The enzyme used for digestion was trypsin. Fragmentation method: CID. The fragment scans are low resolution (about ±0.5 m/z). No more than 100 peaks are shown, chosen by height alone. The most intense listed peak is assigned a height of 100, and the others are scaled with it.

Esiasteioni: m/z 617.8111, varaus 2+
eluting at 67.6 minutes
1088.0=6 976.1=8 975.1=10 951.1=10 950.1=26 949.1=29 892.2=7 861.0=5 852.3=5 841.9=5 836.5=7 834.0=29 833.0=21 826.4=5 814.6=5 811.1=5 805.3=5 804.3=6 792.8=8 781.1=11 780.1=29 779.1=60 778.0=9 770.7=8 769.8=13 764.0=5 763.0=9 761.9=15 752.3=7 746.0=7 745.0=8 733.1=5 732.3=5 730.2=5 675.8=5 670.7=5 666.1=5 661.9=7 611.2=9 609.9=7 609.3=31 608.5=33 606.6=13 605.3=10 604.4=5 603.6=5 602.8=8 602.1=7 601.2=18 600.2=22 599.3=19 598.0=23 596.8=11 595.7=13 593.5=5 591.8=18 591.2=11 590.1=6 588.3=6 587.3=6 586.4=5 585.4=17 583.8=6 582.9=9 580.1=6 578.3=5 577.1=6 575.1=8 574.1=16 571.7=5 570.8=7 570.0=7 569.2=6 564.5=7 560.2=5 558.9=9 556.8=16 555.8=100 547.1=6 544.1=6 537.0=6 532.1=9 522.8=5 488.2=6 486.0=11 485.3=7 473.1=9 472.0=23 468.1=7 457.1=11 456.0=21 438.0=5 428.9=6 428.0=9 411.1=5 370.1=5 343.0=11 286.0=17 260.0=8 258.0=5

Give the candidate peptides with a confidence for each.
DGIGIC[Carbamidomethyl]FPDIK
How sure: 0.99

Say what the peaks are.
a3 258.0
y2 260.0
b3 286.0
b4 343.0
b5-H2O 438.0
b5 456.0
y4 472.0
y4 13C 473.1
b6-H2O 598.0
prec-H2O²⁺ 608.5
y6 779.1
y6 13C 780.1
y7 892.2
y8 949.1
b9 975.1
b9 13C 976.1

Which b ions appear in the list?
b3, b4, b5 and b9.

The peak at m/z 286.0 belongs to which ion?
The ion at m/z 286.0 is b3, corresponding to the first 3 residues (DGI), charge 1+.

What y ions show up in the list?
y2, y4, y6, y7 and y8.

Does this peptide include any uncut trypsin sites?
No site was missed.